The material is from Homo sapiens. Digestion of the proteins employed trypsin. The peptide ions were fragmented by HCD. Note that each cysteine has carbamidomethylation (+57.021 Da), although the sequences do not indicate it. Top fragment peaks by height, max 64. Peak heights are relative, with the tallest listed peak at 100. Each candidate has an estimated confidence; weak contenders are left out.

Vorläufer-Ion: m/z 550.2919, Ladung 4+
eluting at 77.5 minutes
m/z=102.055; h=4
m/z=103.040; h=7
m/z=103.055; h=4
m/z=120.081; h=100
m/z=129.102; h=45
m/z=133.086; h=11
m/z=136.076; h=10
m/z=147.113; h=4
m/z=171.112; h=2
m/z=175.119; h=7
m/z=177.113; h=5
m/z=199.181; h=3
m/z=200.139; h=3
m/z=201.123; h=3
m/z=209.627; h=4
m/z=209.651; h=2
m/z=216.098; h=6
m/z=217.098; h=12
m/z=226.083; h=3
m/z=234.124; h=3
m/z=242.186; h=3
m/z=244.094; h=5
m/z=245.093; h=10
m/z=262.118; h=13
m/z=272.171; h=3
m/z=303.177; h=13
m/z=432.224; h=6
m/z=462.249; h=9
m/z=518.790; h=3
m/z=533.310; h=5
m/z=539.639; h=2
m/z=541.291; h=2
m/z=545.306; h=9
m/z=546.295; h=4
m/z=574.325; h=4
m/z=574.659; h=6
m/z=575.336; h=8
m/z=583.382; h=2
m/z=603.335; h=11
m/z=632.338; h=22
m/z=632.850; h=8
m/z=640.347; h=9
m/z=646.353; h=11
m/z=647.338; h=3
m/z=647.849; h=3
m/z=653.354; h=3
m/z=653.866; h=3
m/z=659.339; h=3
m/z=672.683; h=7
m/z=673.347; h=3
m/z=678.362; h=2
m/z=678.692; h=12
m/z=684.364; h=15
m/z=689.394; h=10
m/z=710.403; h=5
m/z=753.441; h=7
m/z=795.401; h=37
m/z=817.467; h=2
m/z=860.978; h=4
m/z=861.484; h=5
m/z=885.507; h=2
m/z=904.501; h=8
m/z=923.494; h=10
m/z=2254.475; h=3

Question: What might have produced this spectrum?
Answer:
* FNESSQKLDLLKYSLEQR (confidence 99%)

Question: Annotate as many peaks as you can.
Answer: 102.055 (immonium E), 120.081 (immonium F), 136.076 (immonium Y), 175.119 (y1), 201.123 (internal-SL), 216.098 (internal-SQ), 226.083 (internal-NE-H2O), 234.124 (a2), 242.186 (internal-KL), 244.094 (internal-NE), 245.093 (b2-NH3), 262.118 (b2), 303.177 (y2), 432.224 (y3), 462.249 (y7++), 518.790 (y8++), 545.306 (y4), 574.325 (y14+++), 574.659 (y14+++ iso1), 575.336 (y9++), 603.335 (y15+++), 632.338 (y5), 632.850 (y10++), 646.353 (y16+++), 684.364 (y17+++), 689.394 (y11++), 753.441 (y12++), 795.401 (y6), 817.467 (y13++), 860.978 (y14++), 861.484 (y14++ iso1), 904.501 (y15++), 923.494 (y7)